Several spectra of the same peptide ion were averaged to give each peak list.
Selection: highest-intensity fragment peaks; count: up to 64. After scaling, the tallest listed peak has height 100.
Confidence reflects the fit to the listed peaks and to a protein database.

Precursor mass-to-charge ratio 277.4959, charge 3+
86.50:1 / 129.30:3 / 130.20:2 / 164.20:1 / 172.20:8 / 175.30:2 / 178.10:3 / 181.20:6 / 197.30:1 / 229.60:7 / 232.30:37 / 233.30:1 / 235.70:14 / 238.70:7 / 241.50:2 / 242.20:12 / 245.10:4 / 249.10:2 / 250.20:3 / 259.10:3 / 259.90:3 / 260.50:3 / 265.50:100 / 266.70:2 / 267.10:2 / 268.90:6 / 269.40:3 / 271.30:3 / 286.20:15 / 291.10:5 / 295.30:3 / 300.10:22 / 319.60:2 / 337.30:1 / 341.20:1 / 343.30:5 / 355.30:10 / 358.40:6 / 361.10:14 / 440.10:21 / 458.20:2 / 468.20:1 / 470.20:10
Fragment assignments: y(2)+ +GR at 232.30; y(3)+ +E at 361.10; y(4)++ +D at 238.70; y(5)++ +L at 295.30; b(2)+ +KL at 242.20; b(3)+ +L at 355.30; b(4)+ +D at 470.20; b(4)++ at 235.70; b(5)++ +E at 300.10; y(5)-H2O++ at 286.20
Interpretation: KLLDEGR (98%)
Mods: none | Chemical formula: C35H63N11O12 | Calculated monoisotopic mass: 829.4658 Da | Explained intensity: 40% | Backbone bonds with an ion: 4 of 6 | Order taken from the database: K1-L2, G6-R7

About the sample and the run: Sample from Escherichia coli. Acquired with CID fragmentation. The fragment scans are low resolution (about ±0.5 m/z).